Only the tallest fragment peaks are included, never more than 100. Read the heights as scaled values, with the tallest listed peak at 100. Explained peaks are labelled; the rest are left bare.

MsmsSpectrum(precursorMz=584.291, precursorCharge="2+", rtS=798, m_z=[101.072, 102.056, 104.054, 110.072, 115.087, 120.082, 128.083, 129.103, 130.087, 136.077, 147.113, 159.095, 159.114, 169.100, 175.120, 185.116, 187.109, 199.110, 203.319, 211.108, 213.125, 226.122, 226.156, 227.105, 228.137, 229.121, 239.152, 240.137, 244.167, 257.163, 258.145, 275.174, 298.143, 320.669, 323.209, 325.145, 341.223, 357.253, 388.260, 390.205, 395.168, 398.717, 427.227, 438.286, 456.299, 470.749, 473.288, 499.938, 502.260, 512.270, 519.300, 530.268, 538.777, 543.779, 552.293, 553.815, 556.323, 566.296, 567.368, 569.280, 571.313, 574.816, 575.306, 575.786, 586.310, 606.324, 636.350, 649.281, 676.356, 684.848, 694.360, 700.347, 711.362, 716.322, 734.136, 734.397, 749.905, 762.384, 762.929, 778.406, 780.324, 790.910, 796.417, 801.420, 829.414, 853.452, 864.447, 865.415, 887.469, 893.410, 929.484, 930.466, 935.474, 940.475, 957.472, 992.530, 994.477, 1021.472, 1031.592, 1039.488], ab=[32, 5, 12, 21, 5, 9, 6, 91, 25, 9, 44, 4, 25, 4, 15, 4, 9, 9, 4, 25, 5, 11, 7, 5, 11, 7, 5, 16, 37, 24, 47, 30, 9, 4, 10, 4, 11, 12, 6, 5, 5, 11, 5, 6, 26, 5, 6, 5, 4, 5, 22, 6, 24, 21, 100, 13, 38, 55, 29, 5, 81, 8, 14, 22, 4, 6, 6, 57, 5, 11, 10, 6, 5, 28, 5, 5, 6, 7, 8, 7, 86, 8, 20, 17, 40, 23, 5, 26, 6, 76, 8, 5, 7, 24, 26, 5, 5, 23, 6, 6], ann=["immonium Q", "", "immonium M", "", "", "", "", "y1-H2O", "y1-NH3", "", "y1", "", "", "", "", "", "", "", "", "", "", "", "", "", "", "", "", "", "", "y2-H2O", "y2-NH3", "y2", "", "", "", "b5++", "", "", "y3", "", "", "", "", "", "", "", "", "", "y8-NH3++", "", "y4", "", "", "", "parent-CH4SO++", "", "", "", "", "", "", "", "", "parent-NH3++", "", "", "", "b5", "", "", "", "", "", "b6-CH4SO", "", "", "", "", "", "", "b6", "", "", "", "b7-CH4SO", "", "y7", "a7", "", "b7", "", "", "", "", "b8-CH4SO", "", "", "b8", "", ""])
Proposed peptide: M[+15.9949]RMVDMIQK, moderate, 75%; else MRM[+15.9949]VDMIQK, very weak, 20%
Protein: Pyrimidine-nucleoside phosphorylase (DEACI_1291, A0A8S0W2D9)
Position in protein: 1-9
Taxon: Acididesulfobacillus acetoxydans

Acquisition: Species sampled: Acididesulfobacillus acetoxydans. Cells sonicated, proteins reduced, alkylated, captured by protein aggregation capture, trypsin digested, C8 cleanup; nanoLC EASY-nLC1000 C18 50 min gradient, Orbitrap Exploris 480 DDA, MaxQuant LFQ. Conditions of this sample: strain: DSM 29876; material: cells; medium: anoxic basal medium with glycerol and yeast extract; time: mid-exponential phase; treatment: sulfate as electron acceptor (20 mM sulfate). Peptides were produced with trypsin as the protease. The mass spectrometer used was Orbitrap Exploris 480, with HCD as the fragmentation method.